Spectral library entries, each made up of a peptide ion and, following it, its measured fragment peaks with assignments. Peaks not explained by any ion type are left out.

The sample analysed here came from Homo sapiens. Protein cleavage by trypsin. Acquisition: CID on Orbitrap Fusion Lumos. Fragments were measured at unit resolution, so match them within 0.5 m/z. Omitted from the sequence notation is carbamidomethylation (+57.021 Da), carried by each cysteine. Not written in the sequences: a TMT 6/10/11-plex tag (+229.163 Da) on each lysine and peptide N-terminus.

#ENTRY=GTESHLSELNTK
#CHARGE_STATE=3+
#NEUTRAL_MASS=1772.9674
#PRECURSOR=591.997
x: 371.28 | rel: 50 | id: b5 2+
x: 376.31 | rel: 31 | id: y1
x: 427.84 | rel: 42 | id: b6 2+
x: 462.35 | rel: 13 | id: b7-H2O 2+
x: 471.33 | rel: 37 | id: b7 2+
x: 477.39 | rel: 34 | id: y2
x: 517.35 | rel: 20 | id: b3 or y7 2+
x: 526.88 | rel: 59 | id: b8-H2O 2+
x: 535.86 | rel: 100 | id: b8 2+
x: 573.48 | rel: 14 | id: y3-H2O
x: 574.43 | rel: 28 | id: y3-NH3
x: 604.37 | rel: 12 | id: b4
x: 629.39 | rel: 8 | id: y9 2+
x: 649.33 | rel: 40 | id: b10 2+
x: 687.45 | rel: 5 | id: y4-NH3
x: 690.86 | rel: 10 | id: b11-H2O 2+
x: 700.02 | rel: 16 | id: b11 2+
x: 704.55 | rel: 30 | id: y4
x: 741.40 | rel: 24 | id: b5
x: 833.58 | rel: 14 | id: y5
x: 854.50 | rel: 9 | id: b6
x: 903.57 | rel: 7 | id: y6-NH3
x: 920.62 | rel: 38 | id: y6
x: 1033.72 | rel: 5 | id: y7
Confidence: confident

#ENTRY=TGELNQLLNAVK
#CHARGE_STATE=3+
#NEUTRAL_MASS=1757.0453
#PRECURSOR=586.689
x: 376.31 | rel: 35 | id: y1
x: 377.28 | rel: 2 | id: y1 13C
x: 436.82 | rel: 7 | id: b6 2+
x: 475.42 | rel: 37 | id: y2
x: 476.37 | rel: 3 | id: y2 13C
x: 493.41 | rel: 25 | id: b7 2+
x: 546.46 | rel: 7 | id: y3
x: 549.94 | rel: 31 | id: b8 2+
x: 606.97 | rel: 4 | id: b9 2+
x: 633.66 | rel: 2 | id: b10-H2O 2+
x: 642.57 | rel: 100 | id: b10 2+
x: 660.50 | rel: 19 | id: y4
x: 661.49 | rel: 2 | id: y4 13C
x: 692.05 | rel: 32 | id: b11 2+
x: 756.58 | rel: 2 | id: y5-NH3
x: 773.57 | rel: 5 | id: y5
x: 872.56 | rel: 5 | id: b6
x: 985.67 | rel: 5 | id: b7
x: 1098.75 | rel: 2 | id: b8
Confidence: confident

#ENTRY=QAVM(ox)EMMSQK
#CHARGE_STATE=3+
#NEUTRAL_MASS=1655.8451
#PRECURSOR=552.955
x: 296.24 | rel: 10 | id: y3 2+
x: 361.79 | rel: 12 | id: y4 2+
x: 376.34 | rel: 100 | id: y1
x: 402.82 | rel: 29 | id: b5 2+
x: 468.31 | rel: 85 | id: b6 2+
x: 504.34 | rel: 48 | id: y2
x: 528.42 | rel: 18 | id: b3
x: 533.86 | rel: 83 | id: b7 2+
x: 547.03 | rel: 50 | id: prec-H2O 3+
x: 568.51 | rel: 19 | id: b8-H2O 2+
x: 574.43 | rel: 10 | id: y3-NH3
x: 577.36 | rel: 50 | id: b8 2+
x: 591.42 | rel: 69 | id: y3
x: 592.57 | rel: 10 | id: y3 13C
x: 632.36 | rel: 13 | id: b9-H2O 2+
x: 641.38 | rel: 21 | id: b9 2+ or y9-H2O 2+
x: 722.49 | rel: 22 | id: y4
x: 804.45 | rel: 28 | id: b5
x: 935.58 | rel: 37 | id: b6
x: 1066.53 | rel: 12 | id: b7
Confidence: probable

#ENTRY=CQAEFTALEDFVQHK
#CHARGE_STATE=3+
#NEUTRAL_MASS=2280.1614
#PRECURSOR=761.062
x: 376.33 | rel: 66 | id: y1
x: 444.32 | rel: 29 | id: y5 2+
x: 483.87 | rel: 16 | id: b6 2+
x: 501.86 | rel: 21 | id: y6 2+
x: 510.35 | rel: 86 | id: b7-H2O 2+
x: 513.43 | rel: 100 | id: y2
x: 519.34 | rel: 28 | id: b7 2+
x: 575.92 | rel: 35 | id: b8 2+
x: 589.35 | rel: 16 | id: b3
x: 624.47 | rel: 39 | id: y3-NH3
x: 640.39 | rel: 13 | id: b9 2+
x: 641.48 | rel: 69 | id: y3
x: 689.17 | rel: 15 | id: b10-H2O 2+
x: 718.47 | rel: 46 | id: b4
x: 740.56 | rel: 42 | id: y4
x: 865.50 | rel: 31 | id: b5
x: 887.63 | rel: 15 | id: y5
x: 944.64 | rel: 15 | id: b14-H2O 2+
x: 953.61 | rel: 33 | id: b14 2+
x: 966.59 | rel: 30 | id: b6
x: 1002.66 | rel: 30 | id: y6
x: 1037.59 | rel: 65 | id: b7
x: 1131.71 | rel: 19 | id: y7
x: 1150.67 | rel: 28 | id: b8
x: 1279.80 | rel: 25 | id: b9
x: 1394.71 | rel: 39 | id: b10
x: 1541.79 | rel: 13 | id: b11
x: 1640.86 | rel: 15 | id: b12
x: 1768.97 | rel: 14 | id: b13
Confidence: confident

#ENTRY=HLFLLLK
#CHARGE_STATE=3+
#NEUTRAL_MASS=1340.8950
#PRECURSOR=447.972
x: 245.18 | rel: 3 | id: y2 2+
x: 301.81 | rel: 8 | id: y3 2+
x: 314.30 | rel: 11 | id: b3 2+
x: 367.24 | rel: 1 | id: b1
x: 370.82 | rel: 69 | id: b4 2+
x: 376.34 | rel: 63 | id: y1
x: 377.33 | rel: 3 | id: y1 13C
x: 427.38 | rel: 100 | id: b5 2+
x: 432.08 | rel: 10 | id: y5 2+
x: 480.37 | rel: 4 | id: b2
x: 483.91 | rel: 33 | id: b6 2+
x: 489.42 | rel: 66 | id: y2
x: 490.40 | rel: 5 | id: y2 13C
x: 602.49 | rel: 19 | id: y3
x: 603.52 | rel: 2 | id: y3 13C
x: 627.47 | rel: 14 | id: b3
x: 628.37 | rel: 1 | id: b3 13C
x: 715.60 | rel: 4 | id: y4
x: 740.52 | rel: 23 | id: b4
x: 741.51 | rel: 3 | id: b4 13C
x: 853.69 | rel: 8 | id: b5
x: 854.60 | rel: 1 | id: b5 13C
Confidence: confident

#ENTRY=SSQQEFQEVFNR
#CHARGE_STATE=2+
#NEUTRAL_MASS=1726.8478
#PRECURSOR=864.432
x: 317.25 | rel: 7 | id: b1
x: 404.37 | rel: 11 | id: b2
x: 419.27 | rel: 9 | id: y3-NH3
x: 436.32 | rel: 15 | id: y3
x: 532.45 | rel: 19 | id: b3
x: 535.37 | rel: 48 | id: y4
x: 660.45 | rel: 32 | id: b4
x: 664.45 | rel: 18 | id: y5
x: 761.41 | rel: 11 | id: a5
x: 789.51 | rel: 65 | id: b5
x: 792.50 | rel: 16 | id: y6
x: 855.90 | rel: 100 | id: prec-H2O 2+
x: 936.53 | rel: 35 | id: b6
x: 939.67 | rel: 61 | id: y7
x: 1064.66 | rel: 35 | id: b7
x: 1068.65 | rel: 27 | id: y8
x: 1165.78 | rel: 7 | id: a8
x: 1179.66 | rel: 8 | id: y9-NH3
x: 1193.68 | rel: 85 | id: b8
x: 1196.66 | rel: 28 | id: y9
x: 1292.75 | rel: 58 | id: b9
x: 1324.72 | rel: 13 | id: y10
x: 1411.78 | rel: 43 | id: y11
x: 1439.83 | rel: 21 | id: b10
x: 1553.84 | rel: 32 | id: b11
Confidence: confident